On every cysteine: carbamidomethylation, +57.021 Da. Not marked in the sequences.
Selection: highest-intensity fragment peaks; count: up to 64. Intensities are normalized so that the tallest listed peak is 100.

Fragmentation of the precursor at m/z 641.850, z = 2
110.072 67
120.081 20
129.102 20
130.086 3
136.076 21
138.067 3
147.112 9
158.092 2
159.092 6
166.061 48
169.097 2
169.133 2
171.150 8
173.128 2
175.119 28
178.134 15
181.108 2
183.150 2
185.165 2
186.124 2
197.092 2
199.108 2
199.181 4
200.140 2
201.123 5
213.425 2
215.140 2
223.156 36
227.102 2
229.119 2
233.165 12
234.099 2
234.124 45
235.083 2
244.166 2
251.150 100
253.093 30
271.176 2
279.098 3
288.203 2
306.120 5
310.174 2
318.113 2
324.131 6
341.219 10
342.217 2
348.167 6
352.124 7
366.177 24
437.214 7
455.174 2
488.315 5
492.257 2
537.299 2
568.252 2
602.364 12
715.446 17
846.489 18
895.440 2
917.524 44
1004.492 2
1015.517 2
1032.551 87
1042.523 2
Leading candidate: LHDAMLNSILR
Reliability: 0.99
Other candidates: nothing close
Mods: none
Chemical formula: C55H95N17O16S
Monoisotopic mass: 1281.6863 Da
Explained intensity: 64%
Bond coverage: 8 of 10
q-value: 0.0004
Neutral mass: 1281.685 Da
Peak annotations:
110.072 67 imm(H)
120.081 20 ?
129.102 20 ?
130.086 3 ?
136.076 21 ?
138.067 3 ?
147.112 9 ?
158.092 2 y1-NH3
159.092 6 ?
166.061 48 ?
169.097 2 ?
169.133 2 ?
171.150 8 ?
173.128 2 SI-CO internal
175.119 28 y1
178.134 15 ?
181.108 2 ?
183.150 2 ?
185.165 2 ?
186.124 2 ?
197.092 2 ?
199.108 2 ?
199.181 4 ?
200.140 2 ?
201.123 5 SI internal
213.425 2 ?
215.140 2 ?
223.156 36 a2
227.102 2 ?
229.119 2 ?
233.165 12 ?
234.099 2 ?
234.124 45 ?
235.083 2 ?
244.166 2 ?
251.150 100 b2
253.093 30 HD internal
271.176 2 y2-NH3
279.098 3 ?
288.203 2 y2
306.120 5 ?
310.174 2 ?
318.113 2 DAM internal
324.131 6 HDA internal
341.219 10 ?
342.217 2 ?
348.167 6 b3-H2O
352.124 7 ?
366.177 24 b3
437.214 7 b4
455.174 2 HDAM internal
488.315 5 y4
492.257 2 ?
537.299 2 ?
568.252 2 b5
602.364 12 y5
715.446 17 y6
846.489 18 y7
895.440 2 ?
917.524 44 y8
1004.492 2 ?
1015.517 2 y9-NH3
1032.551 87 y9
1042.523 2 ?

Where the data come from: The peptides result from digestion with trypsin. Mass spectrometer used: Q Exactive.